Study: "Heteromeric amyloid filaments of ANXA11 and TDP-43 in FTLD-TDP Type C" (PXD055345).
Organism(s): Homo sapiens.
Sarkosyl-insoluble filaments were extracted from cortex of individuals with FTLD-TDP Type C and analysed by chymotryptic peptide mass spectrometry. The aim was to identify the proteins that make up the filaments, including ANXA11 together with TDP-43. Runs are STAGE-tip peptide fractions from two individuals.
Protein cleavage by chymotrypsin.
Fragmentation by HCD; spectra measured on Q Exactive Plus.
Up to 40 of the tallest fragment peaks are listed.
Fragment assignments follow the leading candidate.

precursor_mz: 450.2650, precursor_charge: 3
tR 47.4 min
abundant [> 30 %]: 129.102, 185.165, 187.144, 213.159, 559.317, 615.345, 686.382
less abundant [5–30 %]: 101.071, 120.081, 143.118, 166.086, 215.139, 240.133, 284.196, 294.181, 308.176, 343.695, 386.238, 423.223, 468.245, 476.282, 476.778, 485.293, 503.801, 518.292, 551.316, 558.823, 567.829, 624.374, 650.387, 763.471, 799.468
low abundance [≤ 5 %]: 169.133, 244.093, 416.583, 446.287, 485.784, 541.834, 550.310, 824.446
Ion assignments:
m/z 166.086: y(1) +F
m/z 294.181: y(2) +K
m/z 423.223: y(3) +E
m/z 551.316: y(4) +K
m/z 650.387: y(5) +V
m/z 763.471: y(6) +I
m/z 446.287: y(7)²⁺ +K
m/z 503.801: y(8)²⁺ +D
m/z 567.829: y(9)²⁺ +Q
m/z 624.374: y(10)²⁺ +L
m/z 416.583: y(10)³⁺
m/z 215.139: b(2) +TL
m/z 558.823: y(9)-H2O²⁺
m/z 559.317: y(9)-NH3²⁺
m/z 187.144: a(2)
m/z 386.238: int(KEK)
m/z 101.071: immonium Q
m/z 120.081: immonium F
Sequence: TLQDKIVKEKF
Match probability: 99%
Other possibilities: n/a
PTMs: none | Formula: C62H105N15O18 | Mass error: -2.2 ppm | Bond coverage: 10 of 10 | Organism: Homo sapiens | Measured neutral mass: 1347.773 Da